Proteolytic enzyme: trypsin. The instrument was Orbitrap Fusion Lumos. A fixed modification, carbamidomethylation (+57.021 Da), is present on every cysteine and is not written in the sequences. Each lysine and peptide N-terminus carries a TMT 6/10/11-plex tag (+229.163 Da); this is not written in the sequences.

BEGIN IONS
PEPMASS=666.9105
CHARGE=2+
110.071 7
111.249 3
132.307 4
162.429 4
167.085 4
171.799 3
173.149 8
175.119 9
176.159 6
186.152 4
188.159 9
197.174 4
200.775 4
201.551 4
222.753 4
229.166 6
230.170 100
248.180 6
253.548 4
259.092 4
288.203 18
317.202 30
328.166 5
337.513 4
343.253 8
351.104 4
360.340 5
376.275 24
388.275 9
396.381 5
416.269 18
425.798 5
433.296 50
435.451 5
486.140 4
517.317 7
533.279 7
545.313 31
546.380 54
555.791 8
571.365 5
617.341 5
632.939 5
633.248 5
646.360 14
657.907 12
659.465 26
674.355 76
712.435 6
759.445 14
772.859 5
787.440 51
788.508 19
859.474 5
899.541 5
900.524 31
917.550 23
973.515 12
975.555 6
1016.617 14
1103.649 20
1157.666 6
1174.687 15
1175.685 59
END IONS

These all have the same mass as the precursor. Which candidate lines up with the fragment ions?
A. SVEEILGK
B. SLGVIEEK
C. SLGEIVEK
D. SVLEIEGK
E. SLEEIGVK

Option: A; peptide: SVEEILGK. Matched b and y ion counts: 13 for A, 3 for B, 3 for C, 7 for D and 3 for E.

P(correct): 99%
Ions assigned: 376.275 y1+; 433.296 y2+; 546.380 y3+; 659.465 y4+; 788.508 y5+; 917.550 y6+; 1016.617 y7+; 317.202 b1+; 416.269 b2+; 545.313 b3+; 674.355 b4+; 787.440 b5+; 900.524 b6+; 899.541 y6-H2O+; 388.275 a2+; 517.317 a3+; 646.360 a4+; 759.445 a5+; 657.907 prec-H2O++; 259.092 internal-EE; 230.170 tag ion